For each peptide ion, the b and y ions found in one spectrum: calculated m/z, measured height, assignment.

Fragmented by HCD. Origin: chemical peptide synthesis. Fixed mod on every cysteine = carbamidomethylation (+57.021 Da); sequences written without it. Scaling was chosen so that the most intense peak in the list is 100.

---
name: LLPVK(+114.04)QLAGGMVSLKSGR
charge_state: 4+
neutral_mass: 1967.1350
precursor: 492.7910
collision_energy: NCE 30
mass: [175.119,224.137,227.175,232.140,280.679,319.172,324.195,354.862,373.730,435.243,447.267,467.761,496.271,515.956,531.790,548.979,560.352,581.330,588.332,619.024,647.383,652.361,746.452,773.430,822.964,877.492,934.514,991.535,1062.572,1175.656]
i: [4,1,22,1,1,10,9,1,11,6,13,9,56,5,44,4,11,100,13,2,38,7,13,17,4,1,1,6,3,1]
ion: ["y1","y4++","b2","y2","y5++","y3","y6++","y11+++","y7++","y13+++","y4","y9++","y10++","y14+++","y11++","y15+++","y5","y16+++","y12++","y17+++","y6","y13++","y7","y14++","y15++","y8","y9","y10","y11","y12"]

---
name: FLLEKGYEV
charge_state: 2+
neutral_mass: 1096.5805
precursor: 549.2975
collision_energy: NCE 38
mass: [118.086,261.160,374.244,410.192,467.214,503.286,595.309,724.351,837.435,851.466,950.519,980.509]
i: [47,93,8,2,3,5,100,35,52,6,7,2]
ion: ["y1","b2","b3","y3","y4","b4","y5","y6","y7","b7","y8","b8"]

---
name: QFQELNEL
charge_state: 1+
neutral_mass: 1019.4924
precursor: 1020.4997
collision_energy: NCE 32
mass: [261.145,276.134,375.187,404.193,533.235,617.314,646.320,889.405]
i: [8,100,8,86,83,6,19,8]
ion: ["y2","b2","y3","b3","b4","y5","b5","b7"]

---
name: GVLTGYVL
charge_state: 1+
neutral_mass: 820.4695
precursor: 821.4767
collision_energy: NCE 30
mass: [157.097,231.170,270.181,371.229,428.250,552.303,591.314,665.387,690.382]
i: [10,14,38,47,30,30,100,17,82]
ion: ["b2","y2","b3","b4","b5","y5","b6","y6","b7"]

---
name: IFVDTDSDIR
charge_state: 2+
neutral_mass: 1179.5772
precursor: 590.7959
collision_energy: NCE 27
mass: [175.119,261.160,288.203,360.228,411.185,460.720,475.255,490.262,534.254,605.289,706.337,821.364,920.432,1067.500]
i: [3,67,8,5,2,3,3,9,5,10,24,63,100,17]
ion: ["y1","b2","y2","b3","y7++","y8++","b4","y4","y9++","y5","y6","y7","y8","y9"]

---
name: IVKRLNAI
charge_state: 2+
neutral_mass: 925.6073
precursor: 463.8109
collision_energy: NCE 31
mass: [132.102,203.139,213.160,357.735,398.264,407.269,497.356,586.367,610.440,714.462,724.483,795.520,813.531]
i: [9,4,25,6,4,18,3,11,3,100,8,9,39]
ion: ["y1","y2","b2","y6++","b7++","y7++","b4","y5","b5","y6","b6","b7","y7"]

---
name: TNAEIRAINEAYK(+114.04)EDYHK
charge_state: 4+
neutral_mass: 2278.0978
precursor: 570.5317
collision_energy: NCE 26
mass: [147.113,216.098,284.172,287.135,378.704,447.235,467.225,492.267,530.274,548.757,562.262,573.288,584.275,592.307,621.983,648.796,664.997,688.676,691.305,705.818,726.691,756.400,932.471,933.442,1096.506,1167.543]
i: [8,21,2,5,2,5,3,2,1,6,12,1,18,2,35,3,29,100,9,16,37,3,2,7,5,3]
ion: ["y1","b2","y2","b3","b7++","y3","y6++","b9++","b13+++","y7++","y4","b14+++","y8++","b11++","y14+++","y9++","y15+++","y16+++","y5","y10++","y17+++","b7","y14++","y6","y7","y8"]

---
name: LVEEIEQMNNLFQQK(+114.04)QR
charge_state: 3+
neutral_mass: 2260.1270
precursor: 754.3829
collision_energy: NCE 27
mass: [175.119,213.160,303.178,337.191,342.202,401.220,471.245,474.754,531.296,545.315,584.329,588.318,645.339,673.374,710.859,713.372,774.889,801.433,839.410,841.430,895.952,948.501,960.473,972.471,1024.995,1061.585,1074.529,1086.514,1175.628,1200.557,1289.671,1313.641,1420.711,1548.770,1677.813]
i: [23,100,33,2,23,3,43,12,4,37,10,5,10,50,22,4,22,72,39,6,26,82,20,5,56,19,8,2,16,7,21,3,14,5,2]
ion: ["y1","b2","y2","y4++","b3","y5++","b4","y6++","y7++","y3","b5","y8++","y9++","y4","y10++","b6","y11++","y5","y12++","b7","y13++","y6","y14++","b8","y15++","y7","y16++","b9","y8","b10","y9","b11","y10","y11","y12"]

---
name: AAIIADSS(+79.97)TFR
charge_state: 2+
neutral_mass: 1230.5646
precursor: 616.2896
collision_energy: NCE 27
mass: [143.081,175.119,256.166,322.187,369.250,423.235,440.287,488.710,545.252,590.233,677.265,792.292,863.329,976.414,1089.498]
i: [7,4,69,2,17,3,5,13,8,3,9,33,100,59,6]
ion: ["b2","y1","b3","y2","b4","y3","b5","y8++","y9++","y4","y5","y6","y7","y8","y9"]

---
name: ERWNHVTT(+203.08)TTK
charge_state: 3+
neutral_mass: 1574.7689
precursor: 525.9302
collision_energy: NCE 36
mass: [147.113,175.108,248.160,286.151,327.171,349.208,362.170,411.704,462.228,472.230,586.273,723.332,822.401,923.448]
i: [52,4,72,23,3,53,98,57,44,3,45,100,57,23]
ion: ["y1","y3++","y2","b2","y4++","y3","b5++","b6++","b7++","b3","b4","b5","b6","b7"]

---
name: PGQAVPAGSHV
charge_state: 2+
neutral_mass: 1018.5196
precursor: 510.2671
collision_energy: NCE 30
mass: [118.086,155.081,255.145,283.140,284.148,342.177,354.177,399.199,451.728,453.246,470.236,567.289,666.357,737.394,765.389,865.453,922.474]
i: [1,7,16,32,9,3,45,6,6,26,4,100,14,16,3,2,13]
ion: ["y1","b2","y2","b3","y6++","y3","b4","y4","b10++","b5","y5","y6","y7","y8","b9","y9","y10"]

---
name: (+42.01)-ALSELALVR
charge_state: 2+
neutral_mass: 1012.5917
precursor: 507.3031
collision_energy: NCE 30
mass: [175.119,227.139,274.187,314.171,387.271,394.237,443.214,450.779,458.309,556.298,571.393,627.335,700.435,787.467,900.551]
i: [16,35,18,11,24,2,12,4,57,12,70,8,52,100,5]
ion: ["y1","b2","y2","b3","y3","y7++","b4","y8++","y4","b5","y5","b6","y6","y7","y8"]

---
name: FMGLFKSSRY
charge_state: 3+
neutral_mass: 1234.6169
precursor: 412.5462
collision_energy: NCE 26
mass: [182.081,279.116,320.674,336.138,394.208,425.214,449.222,450.751,479.261,512.246,544.781,640.341,787.410,957.515]
i: [1,4,3,2,15,4,2,4,100,28,85,15,11,2]
ion: ["y1","b2","y5++","b3","y6++","y3","b4","y7++","y8++","y4","y9++","y5","y6","y8"]